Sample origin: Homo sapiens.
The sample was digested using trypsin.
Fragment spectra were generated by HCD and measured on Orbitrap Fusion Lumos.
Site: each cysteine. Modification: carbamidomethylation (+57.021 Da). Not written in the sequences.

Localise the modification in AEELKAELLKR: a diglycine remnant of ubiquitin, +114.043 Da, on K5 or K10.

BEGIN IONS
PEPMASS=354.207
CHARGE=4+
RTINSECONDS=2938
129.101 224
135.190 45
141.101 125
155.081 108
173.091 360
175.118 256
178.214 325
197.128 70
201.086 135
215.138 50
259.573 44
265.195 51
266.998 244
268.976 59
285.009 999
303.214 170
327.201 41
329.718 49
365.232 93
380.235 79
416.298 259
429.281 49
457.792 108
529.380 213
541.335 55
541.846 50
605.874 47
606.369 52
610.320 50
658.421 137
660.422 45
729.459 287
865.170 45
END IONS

The position is K5, as in AEELK(gg)AELLKR. The observation of y3 at 416.298, y4 at 529.380 and y6 at 729.459 is consistent with K5 and inconsistent with K10.

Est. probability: 99%
Peaks accounted for: 175.118 -> y1 +R | 303.214 -> y2 +K | 416.298 -> y3 +L | 529.380 -> y4 +L | 265.195 -> y4^2 | 658.421 -> y5 +E | 329.718 -> y5^2 | 729.459 -> y6 +A | 365.232 -> y6^2 | 201.086 -> b2 +AE | 173.091 -> a2